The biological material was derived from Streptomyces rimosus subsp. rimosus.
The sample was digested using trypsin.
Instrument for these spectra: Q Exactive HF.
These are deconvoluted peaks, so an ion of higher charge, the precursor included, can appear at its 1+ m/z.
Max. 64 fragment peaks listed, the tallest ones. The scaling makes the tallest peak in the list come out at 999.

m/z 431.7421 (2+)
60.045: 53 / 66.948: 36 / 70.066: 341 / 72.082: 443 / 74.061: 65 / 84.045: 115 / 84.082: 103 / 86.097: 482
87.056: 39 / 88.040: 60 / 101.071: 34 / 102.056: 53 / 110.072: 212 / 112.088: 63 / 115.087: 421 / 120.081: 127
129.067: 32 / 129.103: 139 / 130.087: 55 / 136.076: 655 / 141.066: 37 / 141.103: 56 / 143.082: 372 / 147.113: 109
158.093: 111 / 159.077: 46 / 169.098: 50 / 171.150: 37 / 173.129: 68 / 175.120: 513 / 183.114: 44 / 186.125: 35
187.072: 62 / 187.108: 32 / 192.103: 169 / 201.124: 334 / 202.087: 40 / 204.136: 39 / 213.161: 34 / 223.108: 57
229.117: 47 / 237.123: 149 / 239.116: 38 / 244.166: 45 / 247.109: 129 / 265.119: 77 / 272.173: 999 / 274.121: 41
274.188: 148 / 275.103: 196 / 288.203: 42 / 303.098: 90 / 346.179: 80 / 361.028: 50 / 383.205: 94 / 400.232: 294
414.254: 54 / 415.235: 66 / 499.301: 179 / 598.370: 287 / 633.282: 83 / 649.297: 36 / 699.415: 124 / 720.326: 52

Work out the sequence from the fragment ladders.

In neutral form, the 2+ precursor at m/z 431.7421 has a mass of 861.470 Da.

With water plus a proton (19.018) as the starting point, the y ladder from the C-terminus reads:
y1 175.120: +156.102 = R
y3 400.232: +225.112 = a gap that may be P + Q (this step gives no order)
y4 499.301: +99.069 = V
y5 598.370: +99.069 = V
y6 699.415: +101.045 = T
Remaining mass between the last y ion and MH+: 163.06 = Y

The steps fix YTVV<225.112>R, where a mass stands for residues that they leave open.

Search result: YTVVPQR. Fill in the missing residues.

225.112 = PQ (calculated 225.111)
Total: 861.471 Da calculated, 861.470 Da from the precursor.

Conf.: firm, 99%
Fragment matches:
imm(Y) 136.076
y1 175.120
imm(V) 72.082
imm(P) 70.066
y3 400.232
y5 598.370
y4 499.301
a2 237.123
b2-H2O 247.109
y6 699.415
imm(Q-NH3) 84.045
y1-NH3 158.093
y3-NH3 383.205
b3-H2O 346.179
b2 265.119
imm(T) 74.061
imm(R-NH3) 112.088
imm(Q) 101.071